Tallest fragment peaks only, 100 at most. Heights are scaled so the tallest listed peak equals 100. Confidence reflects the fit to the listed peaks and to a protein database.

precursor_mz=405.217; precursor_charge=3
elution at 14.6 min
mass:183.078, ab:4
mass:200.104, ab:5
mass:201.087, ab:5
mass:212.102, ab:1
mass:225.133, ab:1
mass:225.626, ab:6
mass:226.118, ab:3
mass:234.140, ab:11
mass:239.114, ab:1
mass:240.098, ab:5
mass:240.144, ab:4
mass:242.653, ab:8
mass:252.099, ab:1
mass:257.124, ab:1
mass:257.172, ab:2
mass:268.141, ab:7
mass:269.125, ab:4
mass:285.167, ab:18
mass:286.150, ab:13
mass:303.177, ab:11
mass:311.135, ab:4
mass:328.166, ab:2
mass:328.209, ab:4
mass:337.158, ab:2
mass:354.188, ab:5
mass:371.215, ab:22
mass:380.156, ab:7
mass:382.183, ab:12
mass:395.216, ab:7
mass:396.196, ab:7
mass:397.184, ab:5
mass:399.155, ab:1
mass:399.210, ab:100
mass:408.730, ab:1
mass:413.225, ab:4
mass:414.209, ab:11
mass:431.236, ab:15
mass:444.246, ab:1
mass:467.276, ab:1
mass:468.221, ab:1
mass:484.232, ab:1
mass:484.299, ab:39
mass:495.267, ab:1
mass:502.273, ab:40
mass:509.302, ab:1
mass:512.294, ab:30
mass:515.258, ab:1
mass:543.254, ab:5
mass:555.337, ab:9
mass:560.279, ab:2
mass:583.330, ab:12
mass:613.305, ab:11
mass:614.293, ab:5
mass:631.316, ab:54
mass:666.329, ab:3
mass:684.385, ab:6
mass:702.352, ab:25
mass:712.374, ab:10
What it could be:
1. RQNIAEAQQR	0.99
Formula: C48H84N20O17; Order taken from the database: R1-Q2, Q9-R10
Labelled peaks:
399.210 b3
631.316 y5
502.273 y4
484.299 a4
512.294 b4
702.352 y6
371.215 a3
285.167 b2
431.236 y3
286.150 y2-NH3
583.330 b5
382.183 b3-NH3
613.305 y5-H2O
414.209 y3-NH3
303.177 y2
712.374 b6
555.337 a5
268.141 b2-NH3
614.293 y5-NH3
201.087 internal AE
200.104 internal AQ
413.225 y3-H2O
183.078 internal AE-H2O
257.172 a2
495.267 b4-NH3
257.124 internal QQ

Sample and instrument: Species of origin: Leishmania mexicana MHOM/GT/2001/U1103. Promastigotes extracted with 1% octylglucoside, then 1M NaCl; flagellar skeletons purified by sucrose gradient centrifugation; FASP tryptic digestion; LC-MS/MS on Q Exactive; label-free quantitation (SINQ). Sample details: strain: MHOM/GT/2001/U1103 Cas9 T7; material: flagellar skeletons (axonemes) of promastigotes; genotype: parental (Cas9 T7); extract: detergent- and salt-insoluble flagellar skeleton fraction. Protein digestion was performed with trypsin. Data were collected with HCD fragmentation on Q Exactive.